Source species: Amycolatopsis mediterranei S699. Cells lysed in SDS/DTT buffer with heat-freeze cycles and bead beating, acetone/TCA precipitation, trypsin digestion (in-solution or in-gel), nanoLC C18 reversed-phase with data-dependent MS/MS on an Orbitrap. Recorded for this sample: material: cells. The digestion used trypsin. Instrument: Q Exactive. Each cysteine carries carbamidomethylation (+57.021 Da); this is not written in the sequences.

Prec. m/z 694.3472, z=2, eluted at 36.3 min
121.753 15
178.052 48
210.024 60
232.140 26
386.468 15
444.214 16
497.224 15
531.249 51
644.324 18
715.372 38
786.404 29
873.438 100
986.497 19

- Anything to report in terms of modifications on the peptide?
  No, none.

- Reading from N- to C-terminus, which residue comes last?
  That is arginine (R).

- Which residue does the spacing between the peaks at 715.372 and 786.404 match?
  Measured gap 71.032 versus residue mass 71.037: a match to alanine (A).

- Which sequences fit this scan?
  EGTNLSAALSPDGR
Estimated probability: 99%

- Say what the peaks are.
  232.140,y2
444.214,y4
531.249,y5
644.324,y6
715.372,y7
786.404,y8
873.438,y9

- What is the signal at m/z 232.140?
  Identity of m/z 232.140: y2 - the last 2 residues (GR), charge 1+.

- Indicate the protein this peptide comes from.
  Amidohydrolase-related domain-containing protein (RAM_41475, A0A9R0P5U6), residues 37 to 50.